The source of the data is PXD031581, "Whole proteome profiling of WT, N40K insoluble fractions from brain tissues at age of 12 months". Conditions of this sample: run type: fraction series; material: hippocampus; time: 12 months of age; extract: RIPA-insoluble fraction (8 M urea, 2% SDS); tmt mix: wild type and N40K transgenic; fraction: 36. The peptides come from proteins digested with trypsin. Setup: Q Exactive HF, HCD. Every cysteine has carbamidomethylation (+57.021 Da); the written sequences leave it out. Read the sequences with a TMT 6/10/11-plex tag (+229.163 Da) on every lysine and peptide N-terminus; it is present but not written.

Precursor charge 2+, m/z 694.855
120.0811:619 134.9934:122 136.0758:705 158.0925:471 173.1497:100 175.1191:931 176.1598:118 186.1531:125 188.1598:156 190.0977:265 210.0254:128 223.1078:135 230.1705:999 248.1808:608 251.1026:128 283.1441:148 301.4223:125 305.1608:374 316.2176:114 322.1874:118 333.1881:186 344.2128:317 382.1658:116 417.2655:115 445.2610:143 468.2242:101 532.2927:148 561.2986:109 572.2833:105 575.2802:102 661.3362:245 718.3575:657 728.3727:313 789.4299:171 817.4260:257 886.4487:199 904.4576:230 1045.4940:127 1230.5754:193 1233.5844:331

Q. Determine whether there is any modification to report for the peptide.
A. No.

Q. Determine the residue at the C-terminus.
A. Arginine [R].

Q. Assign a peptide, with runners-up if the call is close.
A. NTSEGVSYFR, probability 0.99

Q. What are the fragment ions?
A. 175.1191 -> y1+, 322.1874 -> y2+, 572.2833 -> y4+, 728.3727 -> y6+, 1045.4940 -> y9+, 344.2128 -> b1+, 445.2610 -> b2+, 532.2927 -> b3+, 661.3362 -> b4+, 718.3575 -> b5+, 817.4260 -> b6+, 904.4576 -> b7+, 158.0925 -> y1-NH3+, 305.1608 -> y2-NH3+, 468.2242 -> y3-NH3+, 886.4487 -> b7-H2O+, 316.2176 -> a1+, 417.2655 -> a2+, 789.4299 -> a6+, 223.1078 -> internal SY-CO, 251.1026 -> internal SY, 120.0811 -> immonium F, 136.0758 -> immonium Y, 230.1705 -> tag ion

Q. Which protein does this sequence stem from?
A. Tektin-3 (Tekt3, Q6X6Z7), residues 276 to 285.